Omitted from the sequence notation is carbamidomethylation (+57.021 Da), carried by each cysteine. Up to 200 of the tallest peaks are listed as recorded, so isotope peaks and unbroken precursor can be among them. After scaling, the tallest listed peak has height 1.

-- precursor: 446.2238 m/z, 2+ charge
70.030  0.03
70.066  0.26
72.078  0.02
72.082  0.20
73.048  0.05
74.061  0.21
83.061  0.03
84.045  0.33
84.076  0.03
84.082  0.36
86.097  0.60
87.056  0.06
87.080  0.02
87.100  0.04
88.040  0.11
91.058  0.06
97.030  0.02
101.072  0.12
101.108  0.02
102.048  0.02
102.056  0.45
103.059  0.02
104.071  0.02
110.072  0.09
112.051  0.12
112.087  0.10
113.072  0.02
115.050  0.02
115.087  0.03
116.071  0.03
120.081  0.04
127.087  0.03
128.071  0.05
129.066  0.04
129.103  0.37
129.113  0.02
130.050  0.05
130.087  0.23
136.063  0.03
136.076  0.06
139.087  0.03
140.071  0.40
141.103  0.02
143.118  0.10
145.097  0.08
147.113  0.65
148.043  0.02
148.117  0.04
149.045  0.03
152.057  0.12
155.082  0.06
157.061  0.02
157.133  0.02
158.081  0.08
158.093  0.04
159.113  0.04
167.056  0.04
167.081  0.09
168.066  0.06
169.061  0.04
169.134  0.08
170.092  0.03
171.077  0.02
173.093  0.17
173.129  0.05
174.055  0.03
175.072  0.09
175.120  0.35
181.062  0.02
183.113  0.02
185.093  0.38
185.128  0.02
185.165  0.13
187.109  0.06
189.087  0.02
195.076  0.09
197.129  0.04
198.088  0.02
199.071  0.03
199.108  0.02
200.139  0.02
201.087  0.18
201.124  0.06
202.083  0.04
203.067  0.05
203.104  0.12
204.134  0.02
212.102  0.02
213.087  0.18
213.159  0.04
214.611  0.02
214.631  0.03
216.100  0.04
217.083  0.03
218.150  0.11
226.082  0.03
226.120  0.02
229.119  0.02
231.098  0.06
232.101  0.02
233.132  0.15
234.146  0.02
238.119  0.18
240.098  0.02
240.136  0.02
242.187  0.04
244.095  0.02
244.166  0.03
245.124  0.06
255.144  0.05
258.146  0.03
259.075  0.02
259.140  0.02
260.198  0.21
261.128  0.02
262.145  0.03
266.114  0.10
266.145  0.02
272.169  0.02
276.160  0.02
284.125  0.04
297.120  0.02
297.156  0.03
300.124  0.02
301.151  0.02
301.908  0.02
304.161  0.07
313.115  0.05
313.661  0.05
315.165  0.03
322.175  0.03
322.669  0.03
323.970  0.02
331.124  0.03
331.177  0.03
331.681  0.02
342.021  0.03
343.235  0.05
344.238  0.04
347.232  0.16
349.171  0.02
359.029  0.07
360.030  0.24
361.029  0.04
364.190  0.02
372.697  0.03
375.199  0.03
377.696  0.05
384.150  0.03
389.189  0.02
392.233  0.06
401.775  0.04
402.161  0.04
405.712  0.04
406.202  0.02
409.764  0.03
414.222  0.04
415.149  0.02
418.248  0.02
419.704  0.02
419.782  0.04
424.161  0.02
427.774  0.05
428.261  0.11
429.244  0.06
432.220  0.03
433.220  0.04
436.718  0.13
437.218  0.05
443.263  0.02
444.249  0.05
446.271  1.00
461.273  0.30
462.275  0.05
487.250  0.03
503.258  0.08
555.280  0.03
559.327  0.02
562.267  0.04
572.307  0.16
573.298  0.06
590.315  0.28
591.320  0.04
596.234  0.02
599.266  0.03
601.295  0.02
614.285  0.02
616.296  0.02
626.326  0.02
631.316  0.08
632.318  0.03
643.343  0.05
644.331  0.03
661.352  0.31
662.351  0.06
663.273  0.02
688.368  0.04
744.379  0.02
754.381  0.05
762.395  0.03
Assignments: 147.113: y1 +K; 260.198: y2 +L; 347.232: y3 +S; 461.273: y4 +N; 590.315: y5 +E; 661.352: y6 +A; 331.177: y6 2+; 762.395: y7 +T; 231.098: b2 +ET; 129.103: y1-H2O; 130.087: y1-NH3; 242.187: y2-H2O; 443.263: y4-H2O; 444.249: y4-NH3; 572.307: y5-H2O; 643.343: y6-H2O; 644.331: y6-NH3; 322.175: y6-H2O 2+; 322.669: y6-NH3 2+; 372.697: y7-H2O 2+; 213.087: b2-H2O; 284.125: b3-H2O; 102.056: a1; 203.104: a2; 297.156: internal NSL-H2O; 313.115: internal ENS-H2O; 315.165: internal NSL; 331.124: internal ENS; 402.161: internal AENS; 74.061: imm T; 84.045: imm E-H2O; 84.082: imm K-NH3; 86.097: imm L/I; 87.056: imm N; 101.108: imm K; 87.100: imm L/I M+1; 103.059: a1 M+1; 148.117: y1 M+1; 232.101: b2 M+1; 331.681: y6 2+ M+1; 462.275: y4 M+1; 591.320: y5 M+1; 662.351: y6 M+1
Best candidate: ETAENSLK
Match probability: 99%
Modifications: none
Chemical formula: C36H62N10O16
Matched intensity: 38%
Backbone bonds with an ion: 7 of 7
Stretches of unproven order: none

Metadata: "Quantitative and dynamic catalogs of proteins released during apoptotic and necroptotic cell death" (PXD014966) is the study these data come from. The biological material was derived from Homo sapiens. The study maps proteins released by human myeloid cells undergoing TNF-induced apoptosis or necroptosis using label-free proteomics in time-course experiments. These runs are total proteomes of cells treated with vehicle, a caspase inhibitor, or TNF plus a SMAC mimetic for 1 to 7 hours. Experimental condition: time: 3 h; method: label-free. The protease used was trypsin. Fragmentation by HCD.